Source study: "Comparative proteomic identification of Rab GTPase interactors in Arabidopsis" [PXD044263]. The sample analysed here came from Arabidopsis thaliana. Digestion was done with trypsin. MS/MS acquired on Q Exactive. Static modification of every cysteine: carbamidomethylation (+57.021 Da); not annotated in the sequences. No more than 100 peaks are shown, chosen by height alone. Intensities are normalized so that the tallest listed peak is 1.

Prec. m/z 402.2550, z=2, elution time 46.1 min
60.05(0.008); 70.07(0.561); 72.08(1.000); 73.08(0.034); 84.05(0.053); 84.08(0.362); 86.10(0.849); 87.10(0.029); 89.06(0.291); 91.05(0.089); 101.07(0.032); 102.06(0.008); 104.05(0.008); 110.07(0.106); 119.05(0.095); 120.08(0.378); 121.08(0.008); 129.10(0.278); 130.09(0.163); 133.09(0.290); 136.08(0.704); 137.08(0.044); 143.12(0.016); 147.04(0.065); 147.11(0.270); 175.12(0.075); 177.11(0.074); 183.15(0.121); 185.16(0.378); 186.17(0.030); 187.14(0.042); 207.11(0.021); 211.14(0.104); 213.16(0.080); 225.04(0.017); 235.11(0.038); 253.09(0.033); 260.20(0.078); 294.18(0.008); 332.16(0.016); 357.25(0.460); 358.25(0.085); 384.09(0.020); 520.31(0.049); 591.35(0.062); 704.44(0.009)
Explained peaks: 147.11 [y(1)]; 260.20 [y(2)]; 357.25 [y(3)]; 520.31 [y(4)]; 591.35 [y(5)]; 704.44 [y(6)]; 213.16 [b(2)]; 129.10 [y(1)-H2O]; 130.09 [y(1)-NH3]; 185.16 [a(2)]; 183.15 [internal PL-CO]; 207.11 [internal AY-CO]; 211.14 [internal PL]; 235.11 [internal AY]; 332.16 [internal AYP]; 70.07 [Imm-P]; 72.08 [Imm-V]; 84.08 [Imm-K-NH3]; 86.10 [Imm-L/I]; 136.08 [Imm-Y]; 73.08 [Imm-V+i]; 87.10 [Imm-L/I+i]; 137.08 [Imm-Y+i]; 186.17 [a(2)+i]; 358.25 [y(3)+i]
Top candidate: VLAYPLK [0.99]
Monoisotopic mass: 802.4953 Da | Precursor error: +0.2 ppm | Explained intensity: 77% | Bond coverage: 6 of 6 | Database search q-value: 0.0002